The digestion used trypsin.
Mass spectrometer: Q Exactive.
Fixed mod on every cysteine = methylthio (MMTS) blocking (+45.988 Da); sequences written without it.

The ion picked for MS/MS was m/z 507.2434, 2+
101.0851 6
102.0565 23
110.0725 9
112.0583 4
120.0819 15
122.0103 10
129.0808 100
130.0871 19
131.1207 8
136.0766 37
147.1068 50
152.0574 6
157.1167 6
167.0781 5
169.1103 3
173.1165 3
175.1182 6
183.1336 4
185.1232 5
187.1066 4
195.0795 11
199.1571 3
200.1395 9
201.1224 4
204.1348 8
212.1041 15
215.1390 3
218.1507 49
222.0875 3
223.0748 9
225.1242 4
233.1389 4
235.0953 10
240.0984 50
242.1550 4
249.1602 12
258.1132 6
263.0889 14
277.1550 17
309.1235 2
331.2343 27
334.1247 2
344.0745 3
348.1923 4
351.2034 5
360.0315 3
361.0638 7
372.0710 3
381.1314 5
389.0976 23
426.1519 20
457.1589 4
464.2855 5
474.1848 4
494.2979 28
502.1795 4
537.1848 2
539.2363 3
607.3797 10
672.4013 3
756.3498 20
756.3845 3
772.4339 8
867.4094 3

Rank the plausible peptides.
EQCLYLAK
Confidence in the match: 99%
Alternatives: none found

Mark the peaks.
- y2 +AK, 218.1507
- y3 +L, 331.2343
- y4 +Y, 494.2979
- y5 +L, 607.3797
- y6 +C, 756.3845
- b2 +EQ, 258.1132
- y1-NH3, 130.0871
- y2-H2O, 200.1395
- y2-NH3, 201.1224
- y7-NH3, 867.4094
- b2-H2O, 240.0984
- b3-H2O, 389.0976
- b4-H2O, 502.1795
- a1, 102.0565
- internal YLA, 348.1923
- internal CLY, 426.1519
- internal CLYL, 539.2363
- Imm-Y, 136.0766

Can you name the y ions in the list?
y2, y3, y4, y5 and y6.

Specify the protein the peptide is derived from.
14-3-3 domain-containing protein (KY290_007024, A0ABQ7W4A6), residues 94 to 101; the same sequence is also encoded elsewhere (other genes: 3).

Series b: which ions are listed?
b2.